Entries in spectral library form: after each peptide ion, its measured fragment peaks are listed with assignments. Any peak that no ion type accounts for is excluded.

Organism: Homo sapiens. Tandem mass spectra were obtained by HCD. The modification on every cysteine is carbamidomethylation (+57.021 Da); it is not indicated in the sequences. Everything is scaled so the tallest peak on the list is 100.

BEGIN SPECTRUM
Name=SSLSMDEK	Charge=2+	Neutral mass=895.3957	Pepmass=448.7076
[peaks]
[129.104,14%] <y(1)-H2O>
[130.088,5%] <y(1)-NH3>
[147.078,32%] <a(2)>
[147.114,10%] <y(1)>
[157.062,4%] <b(2)-H2O>
[173.130,15%] <internal SL-CO>
[175.073,27%] <b(2)>
[183.115,2%] <internal SL-H2O>
[191.087,3%] <internal SM-CO>
[201.125,10%] <internal SL>
[217.084,1%] <internal DE-CO>
[219.082,4%] <internal SM>
[245.079,5%] <internal DE>
[247.077,2%] <internal MD>
[258.148,23%] <y(2)-H2O>
[270.147,16%] <b(3)-H2O>
[276.158,29%] <y(2)>
[288.158,2%] <b(3)>
[334.110,9%] <internal SMD>
[361.678,3%] <y(6)^2>
[373.173,3%] <y(3)-H2O>
[376.122,2%] <internal MDE>
[391.186,17%] <y(3)>
[396.188,2%] <y(7)-H2O^2>
[439.706,3%] <precursor-H2O^2>
[463.153,5%] <internal SMDE>
[522.228,21%] <y(4)>
[591.252,5%] <y(5)-H2O>
[609.261,100%] <y(5)>
[704.336,5%] <y(6)-H2O>
[722.346,61%] <y(6)>
[791.366,4%] <y(7)-H2O>
[809.378,13%] <y(7)>
END SPECTRUM
Match confidence: 0.99

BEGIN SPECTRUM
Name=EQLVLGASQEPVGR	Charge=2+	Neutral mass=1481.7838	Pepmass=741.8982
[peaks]
[129.066,6%] <internal GA>
[175.119,10%] <y(1)>
[185.165,4%] <internal LV-CO>
[213.160,3%] <internal LV>
[232.140,6%] <y(2)>
[240.097,22%] <b(2)-H2O>
[241.081,2%] <b(2)-NH3>
[258.108,28%] <b(2)>
[353.181,49%] <b(3)-H2O>
[371.192,29%] <b(3)>
[428.262,21%] <y(4)>
[452.250,18%] <b(4)-H2O>
[470.259,10%] <b(4)>
[557.305,6%] <y(5)>
[583.345,4%] <b(5)>
[685.362,8%] <y(6)>
[772.393,26%] <y(7)>
[843.433,16%] <y(8)>
[900.451,100%] <y(9)>
[1013.536,82%] <y(10)>
[1112.603,27%] <y(11)>
END SPECTRUM
Match confidence: 0.99

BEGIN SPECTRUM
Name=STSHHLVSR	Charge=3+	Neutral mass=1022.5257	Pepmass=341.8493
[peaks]
[110.072,83%] <Imm-H>
[158.093,5%] <y(1)-NH3>
[161.092,38%] <a(2)>
[171.077,7%] <b(2)-H2O>
[175.119,34%] <y(1)>
[189.088,9%] <b(2)>
[197.103,14%] <internal SH-CO>
[225.099,58%] <internal SH>
[258.105,6%] <b(3)-H2O>
[262.151,19%] <y(2)>
[306.186,30%] <y(5)^2>
[335.846,5%] <precursor-H2O^3>
[344.149,10%] <internal SHH-H2O>
[361.219,45%] <y(3)>
[362.159,5%] <internal SHH>
[374.716,39%] <y(6)^2>
[418.233,41%] <y(7)^2>
[463.204,6%] <internal TSHH>
[468.753,22%] <y(8)^2>
[474.304,60%] <y(4)>
[611.364,100%] <y(5)>
END SPECTRUM
Match confidence: 0.99

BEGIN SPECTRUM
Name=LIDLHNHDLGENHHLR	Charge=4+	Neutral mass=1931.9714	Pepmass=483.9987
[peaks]
[175.119,27%] <y(1)>
[199.180,100%] <a(2)>
[227.175,7%] <b(2)>
[281.664,17%] <y(4)^2>
[286.140,17%] <internal DLG>
[288.201,27%] <y(2)>
[338.685,9%] <y(5)^2>
[365.190,6%] <internal LHN>
[423.198,18%] <y(7)-NH3^2>
[425.261,53%] <y(3)>
[431.715,21%] <y(7)^2>
[479.745,6%] <b(8)^2>
[488.259,32%] <y(8)^2>
[493.572,60%] <y(12)^3>
[531.267,17%] <y(13)^3>
[531.599,24%] <y(13)^3+i>
[545.773,8%] <y(9)^2>
[562.325,18%] <y(4)>
[569.606,66%] <y(14)^3>
[607.297,20%] <y(15)^3>
[614.300,41%] <y(10)^2>
[662.812,23%] <y(11)-NH3^2>
[676.357,20%] <y(5)>
[739.860,15%] <y(12)^2>
[845.391,16%] <y(7)-NH3>
[862.421,30%] <y(7)>
[975.516,17%] <y(8)>
[1090.543,7%] <y(9)>
END SPECTRUM
Match confidence: 0.99

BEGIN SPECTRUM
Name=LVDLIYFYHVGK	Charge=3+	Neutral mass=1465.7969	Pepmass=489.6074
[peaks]
[110.072,9%] <Imm-H>
[120.081,21%] <Imm-F>
[129.102,11%] <y(1)-H2O>
[130.086,6%] <y(1)-NH3>
[136.076,27%] <Imm-Y>
[147.113,13%] <y(1)>
[185.165,100%] <a(2)>
[201.123,64%] <internal DL-CO>
[204.134,11%] <y(2)>
[213.160,22%] <b(2)>
[215.103,7%] <internal VD>
[229.118,57%] <internal DL>
[237.135,10%] <internal HV>
[249.159,14%] <internal IY-CO>
[277.154,6%] <internal IY>
[301.130,7%] <internal YH>
[303.202,13%] <y(3)>
[310.176,12%] <b(3)-H2O>
[328.187,33%] <b(3)>
[342.202,19%] <internal DLI>
[400.200,8%] <internal YHV>
[440.261,23%] <y(4)>
[448.198,14%] <internal FYH>
[457.230,11%] <y(7)^2>
[513.774,6%] <y(8)^2>
[547.270,8%] <internal FYHV>
[603.324,27%] <y(5)>
[611.260,13%] <internal YFYH>
[750.393,48%] <y(6)>
[913.455,78%] <y(7)>
[1026.540,19%] <y(8)>
END SPECTRUM
Match confidence: 0.99

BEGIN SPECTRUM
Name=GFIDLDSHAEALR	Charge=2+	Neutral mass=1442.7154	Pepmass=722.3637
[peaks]
[102.055,8%] <Imm-E>
[110.071,34%] <Imm-H>
[120.081,75%] <Imm-F>
[175.118,44%] <y(1)>
[177.102,74%] <a(2)>
[201.123,35%] <internal ID-CO>
[205.096,87%] <b(2)>
[229.118,39%] <internal ID>
[233.165,7%] <internal FI-CO>
[261.157,17%] <internal FI>
[288.203,15%] <y(2)>
[318.179,21%] <b(3)>
[359.240,35%] <y(3)>
[392.205,18%] <y(7)^2>
[405.213,7%] <a(4)>
[433.207,32%] <b(4)>
[488.280,20%] <y(4)>
[506.265,27%] <y(9)^2>
[559.322,43%] <y(5)>
[563.775,34%] <y(10)^2>
[620.320,32%] <y(11)^2>
[696.376,36%] <y(6)>
[713.856,16%] <precursor-NH3^2>
[783.409,65%] <y(7)>
[898.434,100%] <y(8)>
[1011.507,41%] <y(9)>
[1126.546,74%] <y(10)>
[1239.631,12%] <y(11)>
END SPECTRUM
Match confidence: 0.99